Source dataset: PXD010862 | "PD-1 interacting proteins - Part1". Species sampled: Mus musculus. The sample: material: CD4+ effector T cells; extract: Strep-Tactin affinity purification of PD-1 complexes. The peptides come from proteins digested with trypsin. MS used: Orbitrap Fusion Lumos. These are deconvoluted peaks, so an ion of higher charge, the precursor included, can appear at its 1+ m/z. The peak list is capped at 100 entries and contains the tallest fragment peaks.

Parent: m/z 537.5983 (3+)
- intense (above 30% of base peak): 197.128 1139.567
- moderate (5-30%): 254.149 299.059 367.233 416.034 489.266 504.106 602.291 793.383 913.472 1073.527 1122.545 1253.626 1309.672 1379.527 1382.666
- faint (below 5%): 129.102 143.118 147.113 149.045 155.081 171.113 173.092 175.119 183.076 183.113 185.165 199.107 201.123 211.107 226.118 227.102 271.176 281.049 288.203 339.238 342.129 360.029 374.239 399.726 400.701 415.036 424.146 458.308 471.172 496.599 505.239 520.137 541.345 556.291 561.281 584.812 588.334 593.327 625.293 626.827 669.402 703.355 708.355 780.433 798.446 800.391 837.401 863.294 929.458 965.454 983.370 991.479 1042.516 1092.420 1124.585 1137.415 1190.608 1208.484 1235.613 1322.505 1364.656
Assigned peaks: 147.113 (y1), 505.239 (y4), 602.291 (y5), 800.391 (y7), 400.701 (y7 2+), 1124.585 (y10), 1253.626 (y11), 1382.666 (y12), 129.102 (y1-H2O), 1235.613 (y11-H2O), 1364.656 (y12-H2O), 211.107 (b2-H2O), 625.293 (b5-H2O), 793.383 (b7-H2O), 991.479 (b9-H2O), 201.123 (a2)
Call: EVEERPAPTPWGS(fo)K
Probability correct: 85%
Alternative assignments: none of these, probability 15%
PTMs: formylation on S13; Calculated monoisotopic mass: 1609.7736 Da; Bonds covered: 7 of 13; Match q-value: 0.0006; Measured neutral mass: 1609.773 Da; Order taken from the database: E1-V2, R5-A7, P8-T9, W11-S13